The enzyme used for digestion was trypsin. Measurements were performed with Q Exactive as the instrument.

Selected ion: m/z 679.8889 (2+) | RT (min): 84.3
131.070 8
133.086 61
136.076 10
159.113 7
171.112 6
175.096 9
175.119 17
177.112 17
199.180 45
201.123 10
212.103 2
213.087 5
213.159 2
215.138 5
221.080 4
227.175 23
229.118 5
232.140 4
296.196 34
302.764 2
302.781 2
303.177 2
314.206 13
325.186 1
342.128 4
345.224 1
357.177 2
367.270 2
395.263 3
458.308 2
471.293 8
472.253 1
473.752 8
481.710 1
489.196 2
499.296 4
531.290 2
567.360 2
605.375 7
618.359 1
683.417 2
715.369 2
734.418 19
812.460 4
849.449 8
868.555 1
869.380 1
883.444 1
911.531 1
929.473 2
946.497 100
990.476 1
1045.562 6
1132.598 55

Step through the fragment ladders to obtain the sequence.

The precursor ion at m/z 679.8889 carries charge 2+, so its neutral mass is 1357.763 Da.

In the y series, reading runs from the C-terminus and begins at water plus a proton (19.018):
y1 175.119: +156.101 = R
y2 232.140: +57.021 = G
y3 345.224: +113.084 = L/I
y4 458.308: +113.084 = L/I
y5 605.375: +147.067 = F
y6 734.418: +129.043 = E
y7 849.449: +115.031 = D
y8 946.497: +97.048 = P
y9 1045.562: +99.065 = V
y10 1132.598: +87.036 = S
From the end of the y ladder to the whole peptide (MH+): 226.17 = a mass that would fit L/I + L/I

b fragments, read from the N-terminus, starting with one proton (1.007):
b2 227.175: +226.168 = a mass that would fit L/I + L/I
b3 314.206: +87.031 = S

The steps fix [gap 226.168]SVPDEFLLGR, where a mass stands for residues that they leave open. Read L as L or I.

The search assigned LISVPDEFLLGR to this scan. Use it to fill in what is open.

Gap 226.168 -> LI (226.168)
Whole peptide: calculated 1357.761 Da, measured 1357.763.

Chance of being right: 99%
Interpreted peaks: {"171.112": "internal LG", "175.119": "y1", "199.180": "a2", "201.123": "internal IS", "213.087": "internal PD", "227.175": "b2", "232.140": "y2", "296.196": "b3-H2O", "314.206": "b3", "342.128": "internal PDE", "345.224": "y3", "395.263": "b4-H2O", "458.308": "y4", "473.752": "y8++", "489.196": "internal PDEF", "605.375": "y5", "715.369": "internal PDEFLL", "734.418": "y6", "849.449": "y7", "929.473": "y8-NH3", "946.497": "y8", "1045.562": "y9", "1132.598": "y10"}